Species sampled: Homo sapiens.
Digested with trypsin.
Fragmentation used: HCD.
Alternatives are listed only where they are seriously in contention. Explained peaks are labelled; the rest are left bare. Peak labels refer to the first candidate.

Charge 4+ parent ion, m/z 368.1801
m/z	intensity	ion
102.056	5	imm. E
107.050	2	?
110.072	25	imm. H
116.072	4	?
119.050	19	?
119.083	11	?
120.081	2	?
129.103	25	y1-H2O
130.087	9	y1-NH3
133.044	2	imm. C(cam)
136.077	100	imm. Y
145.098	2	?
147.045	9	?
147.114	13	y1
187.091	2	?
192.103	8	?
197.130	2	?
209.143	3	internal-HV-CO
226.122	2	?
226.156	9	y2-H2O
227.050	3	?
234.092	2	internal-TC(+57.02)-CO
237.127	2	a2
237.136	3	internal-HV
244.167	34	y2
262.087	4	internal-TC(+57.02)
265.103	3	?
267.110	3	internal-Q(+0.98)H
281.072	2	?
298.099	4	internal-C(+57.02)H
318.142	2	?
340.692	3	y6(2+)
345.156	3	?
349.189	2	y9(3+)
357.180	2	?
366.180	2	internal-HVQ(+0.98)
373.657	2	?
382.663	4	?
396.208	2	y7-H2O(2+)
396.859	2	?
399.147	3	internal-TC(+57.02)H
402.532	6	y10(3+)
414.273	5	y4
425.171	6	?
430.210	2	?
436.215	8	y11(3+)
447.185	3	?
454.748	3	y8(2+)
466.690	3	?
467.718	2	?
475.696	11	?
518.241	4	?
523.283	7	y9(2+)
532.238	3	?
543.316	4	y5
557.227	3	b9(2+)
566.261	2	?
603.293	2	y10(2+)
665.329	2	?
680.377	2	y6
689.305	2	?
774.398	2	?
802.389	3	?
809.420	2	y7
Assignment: YTC(+57.02)HVQ(+0.98)HEGLPK
ID confidence: secure
Alternatives: -
Modifications: carbamidomethylation on C3 and deamidation on Q6; Monoisotopic mass: 1468.6769 Da; Explained intensity: 69%; Bonds covered: 11 of 11; Order not fixed by the main ion series: none